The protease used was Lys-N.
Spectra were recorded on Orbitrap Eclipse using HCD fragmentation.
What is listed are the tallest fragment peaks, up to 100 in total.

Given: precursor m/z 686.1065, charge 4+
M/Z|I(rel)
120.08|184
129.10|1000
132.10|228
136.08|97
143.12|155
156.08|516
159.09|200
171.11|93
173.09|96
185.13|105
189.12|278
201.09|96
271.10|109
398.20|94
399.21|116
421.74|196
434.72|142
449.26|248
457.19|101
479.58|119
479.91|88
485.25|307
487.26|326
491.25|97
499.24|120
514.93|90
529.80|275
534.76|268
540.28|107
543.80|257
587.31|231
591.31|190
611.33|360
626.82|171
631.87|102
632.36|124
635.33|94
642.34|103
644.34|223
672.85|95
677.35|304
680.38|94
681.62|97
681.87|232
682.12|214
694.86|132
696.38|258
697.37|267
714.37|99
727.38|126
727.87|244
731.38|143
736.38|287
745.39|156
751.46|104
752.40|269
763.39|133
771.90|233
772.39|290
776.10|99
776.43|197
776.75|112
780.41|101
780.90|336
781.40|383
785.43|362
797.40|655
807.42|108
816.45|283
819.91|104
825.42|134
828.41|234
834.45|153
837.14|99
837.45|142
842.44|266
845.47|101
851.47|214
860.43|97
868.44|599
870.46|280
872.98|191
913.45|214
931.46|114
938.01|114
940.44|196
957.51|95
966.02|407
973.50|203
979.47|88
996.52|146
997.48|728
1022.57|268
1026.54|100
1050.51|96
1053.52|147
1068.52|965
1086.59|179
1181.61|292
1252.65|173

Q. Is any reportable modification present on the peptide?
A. Yes - carbamidomethylation on C7.

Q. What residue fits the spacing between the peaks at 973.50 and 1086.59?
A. The gap amounts to 113.09; the matching residue is leucine or isoleucine (L/I) at residue mass 113.08.

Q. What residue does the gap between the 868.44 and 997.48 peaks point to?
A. They sit 129.04 apart, and that matches glutamate (E) (residue mass 129.04).

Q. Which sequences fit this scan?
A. KVQRAVC[+57.0215]MLSNTTAIAEAWARLDH
Confidence: 99%
Could also be: n/a

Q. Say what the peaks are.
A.
156.08,y1
271.10,y2
540.28,y4
611.33,y5
797.40,y6
868.44,y7
434.72,y7^2
997.48,y8
499.24,y8^2
1068.52,y9
534.76,y9^2
1181.61,y10
591.31,y10^2
1252.65,y11
626.82,y11^2
677.35,y12^2
727.87,y13^2
828.41,y15^2
421.74,b7^2
973.50,b8
487.26,b8^2
1086.59,b9
543.80,b9^2
587.31,b10^2
644.34,b11^2
694.86,b12^2
745.39,b13^2
780.90,b14^2
837.45,b15^2
979.47,y8-H2O
1050.51,y9-H2O
635.33,b11-H2O^2
736.38,b13-H2O^2
771.90,b14-H2O^2
772.39,b14-NH3^2
143.12,int AV-CO
171.11,int AV
173.09,int TA
185.13,int AI
201.09,int AE
159.09,immonium W
781.40,b14^2 M+1

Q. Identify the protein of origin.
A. Tubulin alpha-1A chain (TUBA1A, Q71U36), residues 370 to 393 (shared; other genes: 4).